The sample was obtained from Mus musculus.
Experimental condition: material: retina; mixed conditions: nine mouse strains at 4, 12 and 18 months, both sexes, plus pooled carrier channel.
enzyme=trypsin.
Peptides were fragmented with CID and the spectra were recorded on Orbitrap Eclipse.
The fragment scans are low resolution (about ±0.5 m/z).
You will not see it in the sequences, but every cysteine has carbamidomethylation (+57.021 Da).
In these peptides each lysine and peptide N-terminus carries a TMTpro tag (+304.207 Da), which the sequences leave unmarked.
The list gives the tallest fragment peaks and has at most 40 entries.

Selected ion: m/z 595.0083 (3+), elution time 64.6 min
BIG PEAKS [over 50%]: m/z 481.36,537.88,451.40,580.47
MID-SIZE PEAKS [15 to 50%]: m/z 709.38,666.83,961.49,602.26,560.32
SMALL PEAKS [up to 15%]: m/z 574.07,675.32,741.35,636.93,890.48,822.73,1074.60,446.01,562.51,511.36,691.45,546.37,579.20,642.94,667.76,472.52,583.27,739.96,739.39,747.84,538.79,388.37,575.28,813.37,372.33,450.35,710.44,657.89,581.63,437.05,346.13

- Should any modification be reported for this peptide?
  Nope.

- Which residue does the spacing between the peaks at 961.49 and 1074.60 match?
  Difference 113.11, in line with leucine or isoleucine (L/I) (residue mass 113.08).

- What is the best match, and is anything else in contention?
  QLESQALEEK
Estimated probability: 99%
Not ruled out: -

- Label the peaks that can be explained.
  451.40 = y1+; 580.47 = y2+; 709.38 = y3+; 511.36 = y6++; 546.37 = b2+; 675.32 = b3+; 890.48 = b5+; 446.01 = b5++; 961.49 = b6+; 481.36 = b6++; 1074.60 = b7+; 537.88 = b7++; 602.26 = b8++; 666.83 = b9++; 691.45 = y3-H2O+; 657.89 = b9-H2O++; 581.63 = y2+ iso1; 710.44 = y3+ iso1